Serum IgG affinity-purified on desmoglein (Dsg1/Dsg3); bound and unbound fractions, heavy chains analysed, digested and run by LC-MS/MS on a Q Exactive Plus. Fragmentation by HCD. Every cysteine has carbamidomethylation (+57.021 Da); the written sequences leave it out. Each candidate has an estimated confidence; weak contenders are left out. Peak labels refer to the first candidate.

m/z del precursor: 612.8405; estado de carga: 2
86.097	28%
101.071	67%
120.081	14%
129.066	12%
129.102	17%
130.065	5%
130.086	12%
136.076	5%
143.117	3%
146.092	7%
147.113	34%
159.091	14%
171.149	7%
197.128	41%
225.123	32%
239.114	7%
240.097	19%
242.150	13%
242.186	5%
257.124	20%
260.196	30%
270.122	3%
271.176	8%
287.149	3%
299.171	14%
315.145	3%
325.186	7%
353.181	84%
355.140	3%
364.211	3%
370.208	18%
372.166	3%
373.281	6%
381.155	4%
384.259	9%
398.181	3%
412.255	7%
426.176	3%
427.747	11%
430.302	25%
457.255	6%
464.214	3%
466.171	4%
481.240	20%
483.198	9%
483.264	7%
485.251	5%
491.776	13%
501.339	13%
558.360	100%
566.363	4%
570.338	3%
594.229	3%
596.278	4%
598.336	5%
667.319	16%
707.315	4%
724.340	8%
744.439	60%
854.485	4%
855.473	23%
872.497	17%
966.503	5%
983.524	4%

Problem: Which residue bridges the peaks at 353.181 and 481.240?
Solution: It works out to 128.059, which fits glutamine (Q) (residue mass 128.059).

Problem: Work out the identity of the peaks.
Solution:
mz,ion
147.113,y1
260.196,y2
373.281,y3
430.302,y4
501.339,y5
558.360,y6
744.439,y7
872.497,y8
225.123,b2
353.181,b3
481.240,b4
667.319,b5
724.340,b6
129.102,y1-H2O
130.086,y1-NH3
242.186,y2-H2O
364.211,y7-NH3(2+)
855.473,y8-NH3
983.524,y9-NH3
464.214,b4-NH3
707.315,b6-NH3
197.128,a2
325.186,a3
129.066,GA internal
242.150,LQ internal
257.124,QQ internal
287.149,QW-CO internal
299.171,GAGL internal
315.145,QW internal
370.208,LQQ internal
372.166,QWG internal
86.097,Imm-L/I
101.071,Imm-Q
159.091,Imm-W

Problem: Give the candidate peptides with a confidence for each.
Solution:
#1 (pyro)-QLQQWGAGLLK, confident, 99%